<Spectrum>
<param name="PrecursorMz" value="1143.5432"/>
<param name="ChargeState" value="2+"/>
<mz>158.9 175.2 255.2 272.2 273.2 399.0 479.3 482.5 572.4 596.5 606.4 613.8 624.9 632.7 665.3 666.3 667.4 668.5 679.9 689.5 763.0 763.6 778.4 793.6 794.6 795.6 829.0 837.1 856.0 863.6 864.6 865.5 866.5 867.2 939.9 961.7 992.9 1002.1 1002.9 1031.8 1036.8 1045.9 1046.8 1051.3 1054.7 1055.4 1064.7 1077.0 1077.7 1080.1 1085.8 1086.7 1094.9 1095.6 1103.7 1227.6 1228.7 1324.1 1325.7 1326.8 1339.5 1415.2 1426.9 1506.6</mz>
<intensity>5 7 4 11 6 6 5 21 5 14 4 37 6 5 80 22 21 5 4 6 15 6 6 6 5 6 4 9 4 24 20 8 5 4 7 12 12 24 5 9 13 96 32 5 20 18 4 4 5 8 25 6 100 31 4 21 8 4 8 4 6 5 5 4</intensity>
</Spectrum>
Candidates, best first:
#1 SVPPVARSS(ph)PQHSLS(ph)NPLPR [75%]
#2 SVPPVARSS(ph)PQHS(ph)LSNPLPR [20%]
Same sequence; the site is what is uncertain.
From protein: Serine/threonine-protein kinase tousled-like 2 (TLK2, Q86UE8)
Ion assignments, taking the likeliest candidate:
* 175.2 = y1
* 255.2 = y2-NH3
* 272.2 = y2
* 482.5 = y4
* 596.5 = y5
* 613.8 = b12-H3PO4^2+
* 665.3 = y6-H3PO4
* 666.3 = y6-H3PO4 isotope
* 689.5 = b7-H2O
* 763.6 = y6
* 778.4 = y7-H3PO4
* 837.1 = b15-H2O^2+
* 863.6 = b9-H3PO4
* 961.7 = b9
* 1002.1 = y17^2+
* 1094.9 = precursor-H3PO4^2+
* 1227.6 = y11-H3PO4
* 1325.7 = y11
* 1326.8 = y11 isotope

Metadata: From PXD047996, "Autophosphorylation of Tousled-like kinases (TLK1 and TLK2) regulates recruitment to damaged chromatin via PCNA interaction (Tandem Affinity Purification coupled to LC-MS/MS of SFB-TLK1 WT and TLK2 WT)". The origin of the sample is Homo sapiens. The study asks how Tousled-like kinases TLK1 and TLK2 are recruited to damaged chromatin. This dataset holds tandem affinity purification mass spectrometry of tagged wild-type TLK1 and TLK2 expressed in HEK293T cells to identify their interaction partners. Conditions of this sample: strain: HEK293T; material: cell lysate, soluble fraction; genotype: overexpression of SFB-tagged TLK2 wild type; treatment: bait SFB-TLK2; time: 24 hours after transfection; medium: DMEM with 10% fetal bovine serum; extract: tandem affinity purification (streptavidin, S-protein). Instrument: Orbitrap Fusion. Fragments were measured at unit resolution, so match them within 0.5 m/z.